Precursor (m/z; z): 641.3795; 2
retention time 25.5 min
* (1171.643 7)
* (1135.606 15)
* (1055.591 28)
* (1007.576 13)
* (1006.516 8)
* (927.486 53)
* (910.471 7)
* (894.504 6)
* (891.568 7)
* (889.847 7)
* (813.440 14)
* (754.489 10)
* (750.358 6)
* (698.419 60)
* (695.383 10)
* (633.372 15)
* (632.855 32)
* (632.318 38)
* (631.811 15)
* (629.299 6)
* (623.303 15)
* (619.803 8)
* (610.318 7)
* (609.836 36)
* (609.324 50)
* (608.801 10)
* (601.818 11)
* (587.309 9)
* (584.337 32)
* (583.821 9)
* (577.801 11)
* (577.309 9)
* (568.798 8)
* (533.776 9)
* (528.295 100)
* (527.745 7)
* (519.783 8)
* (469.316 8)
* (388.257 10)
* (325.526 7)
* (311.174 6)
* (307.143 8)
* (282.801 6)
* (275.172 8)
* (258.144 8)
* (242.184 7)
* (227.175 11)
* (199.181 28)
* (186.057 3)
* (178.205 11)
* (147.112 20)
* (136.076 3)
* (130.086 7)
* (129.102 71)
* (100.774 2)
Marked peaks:
129.102  y1-H2O
130.086  y1-NH3
147.112  y1
199.181  a2
227.175  b2
242.184  internal LK
258.144  y2-NH3
275.172  y2
388.257  y3
469.316  b4
519.783  y9-NH3 2+
528.295  y9 2+
584.337  b5
632.855  p-NH3 2+
698.419  y6
813.440  y7
894.504  b8
910.471  y8-NH3
927.486  y8
1007.576  b9
1055.591  y9
Peptide: LLKNDPVNLQK (high)
PTMs: none; Monoisotopic mass: 1280.7452 Da; Precursor mass error: -0.6 ppm; Bonds covered: 7 of 10

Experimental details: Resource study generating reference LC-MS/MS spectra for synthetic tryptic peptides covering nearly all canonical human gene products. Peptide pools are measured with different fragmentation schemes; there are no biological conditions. Peptide fragmentation: HCD. The sample consists of synthetic peptides.